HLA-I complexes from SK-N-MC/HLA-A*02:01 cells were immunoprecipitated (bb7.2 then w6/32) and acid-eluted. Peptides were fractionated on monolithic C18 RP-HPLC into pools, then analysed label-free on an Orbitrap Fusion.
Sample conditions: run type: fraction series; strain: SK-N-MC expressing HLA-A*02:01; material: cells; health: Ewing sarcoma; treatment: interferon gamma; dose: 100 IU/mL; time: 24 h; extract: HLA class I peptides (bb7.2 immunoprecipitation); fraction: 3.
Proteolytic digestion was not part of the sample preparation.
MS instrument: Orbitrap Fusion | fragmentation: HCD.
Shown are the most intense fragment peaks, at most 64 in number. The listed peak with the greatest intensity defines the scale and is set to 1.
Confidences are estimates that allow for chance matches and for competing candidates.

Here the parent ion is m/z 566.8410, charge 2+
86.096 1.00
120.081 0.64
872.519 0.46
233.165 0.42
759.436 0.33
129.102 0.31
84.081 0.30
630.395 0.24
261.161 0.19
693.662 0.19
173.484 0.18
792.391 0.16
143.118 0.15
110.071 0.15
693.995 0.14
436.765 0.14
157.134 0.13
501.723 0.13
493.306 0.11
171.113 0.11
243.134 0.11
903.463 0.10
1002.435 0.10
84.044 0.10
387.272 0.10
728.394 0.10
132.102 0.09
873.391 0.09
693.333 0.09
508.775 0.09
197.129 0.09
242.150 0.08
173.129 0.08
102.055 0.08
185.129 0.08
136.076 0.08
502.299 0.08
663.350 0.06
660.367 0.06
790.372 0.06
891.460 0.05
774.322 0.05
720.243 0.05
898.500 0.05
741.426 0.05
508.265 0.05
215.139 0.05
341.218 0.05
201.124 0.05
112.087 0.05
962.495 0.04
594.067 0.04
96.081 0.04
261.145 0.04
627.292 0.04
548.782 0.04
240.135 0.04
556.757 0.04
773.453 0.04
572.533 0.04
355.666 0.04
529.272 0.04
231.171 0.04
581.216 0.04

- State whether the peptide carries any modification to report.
  Negative.

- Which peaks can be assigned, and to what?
  84.044 imm(E-H2O), 84.081 imm(K-NH3), 86.096 imm(L/I), 102.055 imm(E), 112.087 imm(R-NH3), 120.081 imm(F), 215.139 int LE-CO, 231.171 y2, 233.165 a2, 243.134 int LE, 261.161 b2, 387.272 y3, 436.765 y7^2, 493.306 y8^2, 502.299 y4, 529.272 int EKDR, 630.395 y5, 728.394 b6-H2O, 741.426 y6-H2O, 759.436 y6, 872.519 y7

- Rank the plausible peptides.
  * FLLEKDRLV: 99%

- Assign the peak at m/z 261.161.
  At m/z 261.161: b2, corresponding to the first 2 residues (FL), charge 1+.

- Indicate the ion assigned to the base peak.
  m/z 86.096 is identified as imm(L/I), representing the immonium ion of leucine or isoleucine.